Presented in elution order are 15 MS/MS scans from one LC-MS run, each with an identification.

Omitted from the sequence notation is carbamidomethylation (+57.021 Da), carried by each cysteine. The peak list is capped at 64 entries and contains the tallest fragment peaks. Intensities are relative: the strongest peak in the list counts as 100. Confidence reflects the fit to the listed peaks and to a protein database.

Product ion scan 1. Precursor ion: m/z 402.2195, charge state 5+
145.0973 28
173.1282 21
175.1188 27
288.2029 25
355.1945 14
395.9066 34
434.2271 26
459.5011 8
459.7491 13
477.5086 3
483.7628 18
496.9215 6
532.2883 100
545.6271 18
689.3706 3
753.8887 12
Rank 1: TASLKEGEKPVFYRPER
Confidence: 90%
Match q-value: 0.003
Order not fixed by the main ion series: T1-L4, G7-K9, F12-E16
Peak identities: 145.0973 is a2, 175.1188 is y1, 355.1945 is y8+++, 434.2271 is y6++, 483.7628 is y7++, 532.2883 is y8++, 545.6271 is y13+++, 689.3706 is y11++, 753.8887 is y12++

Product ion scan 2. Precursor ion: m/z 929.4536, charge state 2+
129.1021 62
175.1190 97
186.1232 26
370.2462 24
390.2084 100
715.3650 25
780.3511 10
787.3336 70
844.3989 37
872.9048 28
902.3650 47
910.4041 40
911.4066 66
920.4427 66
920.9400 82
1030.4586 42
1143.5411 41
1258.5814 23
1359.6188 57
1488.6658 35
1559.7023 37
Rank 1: IGKAETDLKDYYGNDR
Confidence: 99%
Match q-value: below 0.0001
Order not fixed by the main ion series: Y11-D15
Peak identities: 175.1190 is y1, 186.1232 is GK internal, 370.2462 is b4, 715.3650 is b7, 780.3511 is y13++, 787.3336 is y6, 844.3989 is y14++, 872.9048 is y15++, 902.3650 is y7, 920.4427 is parent-H2O++, 920.9400 is parent-NH3++, 1030.4586 is y8, 1143.5411 is y9, 1258.5814 is y10, 1359.6188 is y11, 1488.6658 is y12, 1559.7023 is y13

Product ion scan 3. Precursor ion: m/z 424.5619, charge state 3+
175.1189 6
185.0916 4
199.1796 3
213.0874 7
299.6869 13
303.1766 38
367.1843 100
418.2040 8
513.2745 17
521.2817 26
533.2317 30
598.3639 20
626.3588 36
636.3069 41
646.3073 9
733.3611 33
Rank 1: GRELGLIDDQR
Confidence: 99%
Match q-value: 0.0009
Order not fixed by the main ion series: G1-G5
Peak identities: 175.1189 is y1, 303.1766 is y2, 418.2040 is y3, 513.2745 is b5, 533.2317 is y4, 598.3639 is a6, 626.3588 is b6, 646.3073 is y5

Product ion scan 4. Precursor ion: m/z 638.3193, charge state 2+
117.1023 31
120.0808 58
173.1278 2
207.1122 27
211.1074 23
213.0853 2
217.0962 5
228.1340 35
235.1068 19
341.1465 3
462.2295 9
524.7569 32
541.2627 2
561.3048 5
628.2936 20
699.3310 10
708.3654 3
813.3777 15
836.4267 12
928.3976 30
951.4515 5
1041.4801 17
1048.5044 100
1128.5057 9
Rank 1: VQPDQFVTGER
Confidence: 99%
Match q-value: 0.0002
Order not fixed by the main ion series: V1-Q2, F6-V7, T8-R11
Peak identities: 120.0808 is imm F, 211.1074 is b2-NH3, 213.0853 is PD internal, 228.1340 is b2, 341.1465 is QPD internal, 462.2295 is y4, 524.7569 is y9++, 708.3654 is y6, 836.4267 is y7, 951.4515 is y8, 1048.5044 is y9
Probable second peptide in the scan: FSLDNASGSSYK [z=2] - 235.1068 is b2, 541.2627 is y5, 628.2936 is y6, 699.3310 is y7, 813.3777 is y8, 928.3976 is y9, 1041.4801 is y10

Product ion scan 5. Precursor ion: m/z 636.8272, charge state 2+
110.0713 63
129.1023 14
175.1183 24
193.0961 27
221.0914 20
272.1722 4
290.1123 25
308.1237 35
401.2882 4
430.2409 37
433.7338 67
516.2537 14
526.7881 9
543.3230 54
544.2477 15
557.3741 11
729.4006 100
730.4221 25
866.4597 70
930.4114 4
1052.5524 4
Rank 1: GYSVHWLGTPR
Confidence: 99%
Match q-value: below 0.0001
Order not fixed by the main ion series: G1-Y2, G8-T9
Peak identities: 110.0713 is imm H, 175.1183 is y1, 193.0961 is a2, 221.0914 is b2, 272.1722 is y2, 290.1123 is b3-H2O, 308.1237 is b3, 430.2409 is y4, 433.7338 is y7++, 516.2537 is a5, 526.7881 is y9++, 543.3230 is y5, 544.2477 is b5, 729.4006 is y6, 866.4597 is y7, 1052.5524 is y9

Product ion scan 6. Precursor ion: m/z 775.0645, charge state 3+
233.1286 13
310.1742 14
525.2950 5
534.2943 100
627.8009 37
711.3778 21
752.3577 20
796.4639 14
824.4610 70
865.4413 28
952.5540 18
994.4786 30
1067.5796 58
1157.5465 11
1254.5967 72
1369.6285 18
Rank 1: STKPELGIKDPYELNEAQYK
Confidence: 90%
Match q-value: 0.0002
Order not fixed by the main ion series: S1-K9, N15-Q18, Y19-K20
Peak identities: 310.1742 is y2, 627.8009 is y10++, 752.3577 is y6, 865.4413 is y7, 994.4786 is y8, 1157.5465 is y9, 1254.5967 is y10, 1369.6285 is y11

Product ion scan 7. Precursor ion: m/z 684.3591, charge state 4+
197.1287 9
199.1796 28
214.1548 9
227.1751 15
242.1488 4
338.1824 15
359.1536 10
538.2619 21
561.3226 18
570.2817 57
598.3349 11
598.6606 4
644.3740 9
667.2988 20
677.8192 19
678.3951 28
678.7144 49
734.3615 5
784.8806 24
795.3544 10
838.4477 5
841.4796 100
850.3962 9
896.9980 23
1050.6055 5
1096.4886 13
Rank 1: LLVQAHLDAKQPNPLTAEQEAEYR
Confidence: 90%
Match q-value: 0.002
Order not fixed by the main ion series: V3-L15, T16-E18, A21-E22, Y23-R24
Peak identities: 199.1796 is a2, 227.1751 is b2, 338.1824 is y2, 538.2619 is y4, 667.2988 is y5, 795.3544 is y6, 896.9980 is b17-H2O++, 1096.4886 is y9

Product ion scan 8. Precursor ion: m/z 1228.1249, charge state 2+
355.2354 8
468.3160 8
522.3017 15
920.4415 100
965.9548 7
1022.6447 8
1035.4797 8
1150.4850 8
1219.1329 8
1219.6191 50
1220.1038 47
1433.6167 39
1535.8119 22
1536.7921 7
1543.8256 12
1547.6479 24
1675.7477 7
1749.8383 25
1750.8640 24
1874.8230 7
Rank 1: QILLLAQKNPADDDPGEDALYR
Confidence: 90%
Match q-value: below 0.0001
Order not fixed by the main ion series: Q1-L3, A6-Q7, P10-D12, P15-D18, A19-R22
Peak identities: 355.2354 is b3, 468.3160 is b4, 522.3017 is y4, 920.4415 is y8, 1022.6447 is b9, 1035.4797 is y9, 1150.4850 is y10, 1219.1329 is parent-H2O++, 1219.6191 is parent-NH3++, 1433.6167 is y13, 1535.8119 is b14, 1547.6479 is y14, 1675.7477 is y15, 1874.8230 is y17

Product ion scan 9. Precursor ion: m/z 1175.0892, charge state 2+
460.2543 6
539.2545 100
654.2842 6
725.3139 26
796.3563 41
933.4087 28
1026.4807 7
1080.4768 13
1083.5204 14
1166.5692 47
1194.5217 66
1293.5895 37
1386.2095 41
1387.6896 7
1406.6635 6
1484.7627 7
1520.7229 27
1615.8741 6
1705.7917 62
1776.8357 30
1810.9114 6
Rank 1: ALIGAFAGQNLVNFHAADGSGYR
Confidence: 99%
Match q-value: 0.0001
Order not fixed by the main ion series: A1-I3, G4-F6, G8-Q9, G19-R23
Peak identities: 539.2545 is y5, 654.2842 is y6, 725.3139 is y7, 796.3563 is y8, 933.4087 is y9, 1026.4807 is y20++, 1080.4768 is y10, 1166.5692 is parent-NH3++, 1194.5217 is y11, 1293.5895 is y12, 1406.6635 is y13, 1520.7229 is y14, 1705.7917 is y16, 1776.8357 is y17, 1810.9114 is b18

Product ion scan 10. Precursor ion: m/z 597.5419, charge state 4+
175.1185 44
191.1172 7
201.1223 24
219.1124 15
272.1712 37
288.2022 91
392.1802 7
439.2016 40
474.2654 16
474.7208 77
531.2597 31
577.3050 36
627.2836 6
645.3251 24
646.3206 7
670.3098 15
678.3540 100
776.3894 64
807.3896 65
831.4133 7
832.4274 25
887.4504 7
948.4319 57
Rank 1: MHHALSEAALYDIQEGFADLR
Confidence: 90%
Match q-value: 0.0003
Order not fixed by the main ion series: M1-A8, Y11-D12, I13-Q14, G16-F17, A18-D19
Peak identities: 175.1185 is y1, 191.1172 is FA-CO internal, 201.1223 is LS internal, 219.1124 is FA internal, 288.2022 is y2, 392.1802 is LYD internal, 439.2016 is b8++, 474.2654 is y4, 474.7208 is b9++, 531.2597 is b10++, 670.3098 is b12++, 678.3540 is y6, 807.3896 is y7, 948.4319 is b9

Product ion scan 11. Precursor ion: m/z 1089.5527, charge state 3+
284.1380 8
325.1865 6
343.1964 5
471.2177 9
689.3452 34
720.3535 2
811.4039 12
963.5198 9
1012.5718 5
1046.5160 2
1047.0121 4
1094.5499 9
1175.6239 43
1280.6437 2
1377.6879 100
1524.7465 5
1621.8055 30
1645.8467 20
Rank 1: LTQIGLKEEYPGTTNPFPWMSEIMDLKK
Confidence: 90%
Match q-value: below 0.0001
Order not fixed by the main ion series: L1-Q3, I4-E9, P11-N15, S21-K28
Peak identities: 284.1380 is PW internal, 325.1865 is b3-H2O, 343.1964 is b3, 471.2177 is PGTTN internal, 689.3452 is y11++, 811.4039 is y13++, 963.5198 is y8, 1012.5718 is b9, 1046.5160 is y18++, 1047.0121 is y18++ M+1, 1094.5499 is y9, 1175.6239 is b10, 1280.6437 is y10, 1377.6879 is y11, 1524.7465 is y12, 1621.8055 is y13, 1645.8467 is b15

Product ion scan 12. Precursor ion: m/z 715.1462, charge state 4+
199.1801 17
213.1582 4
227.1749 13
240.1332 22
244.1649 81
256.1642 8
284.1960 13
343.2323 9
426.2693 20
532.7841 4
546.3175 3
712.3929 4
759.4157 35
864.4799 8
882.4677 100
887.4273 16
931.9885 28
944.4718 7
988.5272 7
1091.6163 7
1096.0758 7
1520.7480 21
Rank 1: AVIAAIQSGALVGAETEHLDIINLDVPK
Confidence: 90%
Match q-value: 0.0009
Order not fixed by the main ion series: A1-I3, I6-Q7, S8-A10, G13-D25, P27-K28
Peak identities: 199.1801 is II-CO internal, 213.1582 is VI internal, 227.1749 is II internal, 244.1649 is y2, 256.1642 is IAA internal, 284.1960 is b3, 343.2323 is y3, 426.2693 is b5, 864.4799 is b10-H2O, 882.4677 is y16++, 931.9885 is y17++, 988.5272 is y18++, 1096.0758 is y21++

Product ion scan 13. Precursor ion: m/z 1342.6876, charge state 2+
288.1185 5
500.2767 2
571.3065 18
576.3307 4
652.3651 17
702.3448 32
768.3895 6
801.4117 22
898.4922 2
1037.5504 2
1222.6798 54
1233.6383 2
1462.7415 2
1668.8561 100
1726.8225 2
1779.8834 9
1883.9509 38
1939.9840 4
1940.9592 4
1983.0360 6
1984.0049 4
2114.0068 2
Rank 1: TGEVLAMVSQPSFDPNLFVTGISFK
Confidence: 90%
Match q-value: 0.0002
Order not fixed by the main ion series: T1-E3, V4-A6, S9-Q10, P11-D14, P15-L17, F18-V19, T20-K25
Peak identities: 288.1185 is b3, 571.3065 is b6, 652.3651 is y6, 702.3448 is b7, 801.4117 is b8, 898.4922 is y8, 1222.6798 is y11, 1668.8561 is y15, 1779.8834 is y16-NH3, 1883.9509 is y17, 1983.0360 is y18

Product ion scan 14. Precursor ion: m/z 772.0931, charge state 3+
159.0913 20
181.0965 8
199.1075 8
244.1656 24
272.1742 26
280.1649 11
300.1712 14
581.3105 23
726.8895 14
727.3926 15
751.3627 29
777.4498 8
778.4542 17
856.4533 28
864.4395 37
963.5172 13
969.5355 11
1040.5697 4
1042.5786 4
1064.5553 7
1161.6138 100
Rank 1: WLLAATAELALPTVISEQYPK
Confidence: 99%
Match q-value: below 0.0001
Order not fixed by the main ion series: W1-L2, L3-E8, S16-Y19, P20-K21
Peak identities: 159.0913 is imm W, 181.0965 is PT-H2O internal, 199.1075 is PT internal, 244.1656 is y2, 272.1742 is a2, 300.1712 is b2, 581.3105 is y10++, 751.3627 is y6, 856.4533 is b8, 864.4395 is y7, 963.5172 is y8, 969.5355 is b9, 1040.5697 is b10, 1064.5553 is y9, 1161.6138 is y10

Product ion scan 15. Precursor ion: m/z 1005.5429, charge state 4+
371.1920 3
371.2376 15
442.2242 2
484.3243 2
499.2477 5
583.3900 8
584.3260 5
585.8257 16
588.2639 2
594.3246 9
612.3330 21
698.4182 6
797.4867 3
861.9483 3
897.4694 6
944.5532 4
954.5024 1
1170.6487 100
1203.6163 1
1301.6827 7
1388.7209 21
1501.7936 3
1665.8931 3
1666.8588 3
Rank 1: GLAEAGLPAAVVQVVETTDREAVGALISMPEFVDVIVPR
Confidence: 90%
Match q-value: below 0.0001
Order not fixed by the main ion series: G1-E4, P8-L26, P30-E31, V37-R39
Peak identities: 371.1920 is b4, 371.2376 is y3, 442.2242 is b5, 484.3243 is y4, 499.2477 is b6, 583.3900 is y5, 585.8257 is y10++, 588.2639 is PEFVD internal, 594.3246 is b7-H2O, 612.3330 is b7, 698.4182 is y6, 797.4867 is y7, 944.5532 is y8, 1170.6487 is y10, 1301.6827 is y11, 1388.7209 is y12, 1501.7936 is y13

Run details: Source organism: Pseudomonas putida KT2440. Conditions of this sample: strain: PaW85 (KT2440 isogenic); material: whole cells; genotype: wild type; medium: M9 glucose + casamino acids; time: mid-log phase. Digestion: trypsin. Analysis was carried out on LTQ Orbitrap XL.